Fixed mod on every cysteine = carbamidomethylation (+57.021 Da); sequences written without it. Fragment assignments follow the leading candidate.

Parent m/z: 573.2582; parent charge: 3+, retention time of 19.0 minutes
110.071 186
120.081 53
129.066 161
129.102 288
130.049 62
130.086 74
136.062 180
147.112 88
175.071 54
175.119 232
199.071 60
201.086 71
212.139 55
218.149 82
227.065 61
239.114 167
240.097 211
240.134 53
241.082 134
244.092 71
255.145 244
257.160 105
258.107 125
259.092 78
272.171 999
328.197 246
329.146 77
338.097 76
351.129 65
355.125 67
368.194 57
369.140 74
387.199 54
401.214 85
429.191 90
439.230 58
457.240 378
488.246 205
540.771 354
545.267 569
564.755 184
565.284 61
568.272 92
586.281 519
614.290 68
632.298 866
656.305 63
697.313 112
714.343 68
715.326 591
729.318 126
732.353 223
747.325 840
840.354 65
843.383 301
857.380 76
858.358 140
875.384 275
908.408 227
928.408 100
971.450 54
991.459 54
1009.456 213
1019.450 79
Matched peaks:
y1: 175.119
y2: 272.171
y3: 401.214
y4: 488.246
y5: 545.267
y6: 632.298
y7: 747.325
y8: 875.384
b3: 257.160
b4: 328.197
b5: 457.240
b6: 586.281
b7: 715.326
b8: 843.383
b9: 971.450
y2-NH3: 255.145
y6-H2O: 614.290
y7-H2O: 729.318
y8-H2O: 857.380
y8-NH3: 858.358
y8-H2O 2+: 429.191
b3-NH3: 240.134
b3-H2O 2+: 120.081
b5-H2O: 439.230
b6-H2O: 568.272
b7-H2O: 697.313
internal GA: 129.066
internal AE: 201.086
internal EQ-H2O: 240.097
internal EE-H2O: 241.082
internal QD: 244.092
internal EQ: 258.107
internal EE: 259.092
internal GAAE: 329.146
Possible peptides:
1. KGAAEEEQQDSGSEPR (prob. 0.99)
Elemental formula: C67H108N22O31; Backbone bonds with an ion: 13 of 15; From protein: Probable ATP-dependent RNA helicase DDX41 (DDX41, Q9UJV9)

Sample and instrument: The specimen is from Homo sapiens. The sample: clinical group: histologically normal; time: adult; material: CD8+ T cells; extract: SDS-PAGE gel protein fractionation; method: gel fractionation, LTQ Orbitrap Elite; fraction: 11. The enzyme used for digestion was trypsin. Fragmentation mode: HCD.